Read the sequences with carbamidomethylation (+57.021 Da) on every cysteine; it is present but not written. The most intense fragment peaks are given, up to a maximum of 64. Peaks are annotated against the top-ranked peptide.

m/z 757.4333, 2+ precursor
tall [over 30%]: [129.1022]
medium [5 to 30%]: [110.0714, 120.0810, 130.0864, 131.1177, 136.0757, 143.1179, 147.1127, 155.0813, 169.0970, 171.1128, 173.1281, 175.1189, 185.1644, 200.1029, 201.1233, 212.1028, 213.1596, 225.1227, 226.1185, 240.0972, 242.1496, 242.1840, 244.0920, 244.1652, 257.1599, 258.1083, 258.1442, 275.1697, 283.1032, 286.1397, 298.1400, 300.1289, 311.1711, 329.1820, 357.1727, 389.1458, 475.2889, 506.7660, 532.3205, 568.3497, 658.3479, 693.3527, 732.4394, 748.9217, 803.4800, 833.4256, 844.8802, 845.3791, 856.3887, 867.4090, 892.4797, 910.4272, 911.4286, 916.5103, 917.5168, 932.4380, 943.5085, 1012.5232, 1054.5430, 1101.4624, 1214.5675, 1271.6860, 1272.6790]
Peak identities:
147.1127: y1
275.1697: y2
475.2889: y4
916.5103: y8
1272.6790: y11
242.1840: b2
129.1022: y1-H2O
130.0864: y1-NH3
257.1599: y2-H2O
258.1442: y2-NH3
748.9217: parent-NH3++
917.5168: y8 iso1
Peptide: KIENLDNLVSLQK
Confidence in the match: highly likely
Explained intensity: 30% | Cleavages seen: 5 of 12 | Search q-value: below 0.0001 | Observed mass: 1512.852 Da | Order not shown by the fragments: K1-I2, E3-L5, D6-V9, S10-L11

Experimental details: Taxon: Nasonia vitripennis. The digest was prepared with trypsin. The experiment used Q Exactive HF as its mass spectrometer.